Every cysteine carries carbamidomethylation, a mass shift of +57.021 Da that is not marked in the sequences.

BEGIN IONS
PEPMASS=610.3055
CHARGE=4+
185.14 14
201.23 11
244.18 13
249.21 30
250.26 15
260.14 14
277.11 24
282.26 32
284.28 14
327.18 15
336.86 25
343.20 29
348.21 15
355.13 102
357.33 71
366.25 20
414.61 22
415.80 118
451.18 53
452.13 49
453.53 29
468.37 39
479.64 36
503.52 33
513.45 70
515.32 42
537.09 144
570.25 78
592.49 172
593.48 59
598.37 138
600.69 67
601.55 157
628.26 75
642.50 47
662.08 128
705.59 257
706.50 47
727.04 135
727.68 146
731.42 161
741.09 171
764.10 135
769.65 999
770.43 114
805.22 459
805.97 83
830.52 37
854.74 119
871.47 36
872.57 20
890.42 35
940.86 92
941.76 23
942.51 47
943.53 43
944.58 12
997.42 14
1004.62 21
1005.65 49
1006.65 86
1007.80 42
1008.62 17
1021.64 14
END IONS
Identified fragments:
- y(5) 2+, 336.86
- y(11) 2+, 662.08
- y(12) 2+ +S, 705.59
- y(13) 2+ +A, 741.09
- y(15) 2+ +AG, 805.22
- y(15) 3+, 537.09
- y(16) 2+ +V, 854.74
- y(21) 3+, 727.04
- b(2) +MQ, 260.14
- b(7), 731.42
- b(8) +V, 830.52
- b(8) 2+, 415.80
- b(11) 2+ +AGA, 515.32
- y(14) 2+ or y(6), 769.65
Plausible peptides:
- MQDAITAVAGASSNTNHPMLRPR (confidence 99%)
Modified residues: none | Intensity explained: 52% | Backbone bonds with an ion: 7 of 22 | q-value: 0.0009 | Protein match: ATP synthase gamma chain (atpG, A6QIU8) | Protein positions: 49-71 | Precursor neutral mass: 2437.193 Da | Order taken from the database: M1-Q2, D3-A7, A9-G10, S13-P18, M19-R23

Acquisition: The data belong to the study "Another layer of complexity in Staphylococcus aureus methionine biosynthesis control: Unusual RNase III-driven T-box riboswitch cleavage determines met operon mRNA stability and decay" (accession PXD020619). The sample is from Staphylococcus aureus subsp. aureus str. Newman. Experimental condition: strain: Newman; material: cells; medium: chemically defined medium without methionine; treatment: methionine addition after methionine deprivation; dose: 10 mM methionine. Digestion: trypsin. Fragments were measured at unit resolution, so match them within 0.5 m/z.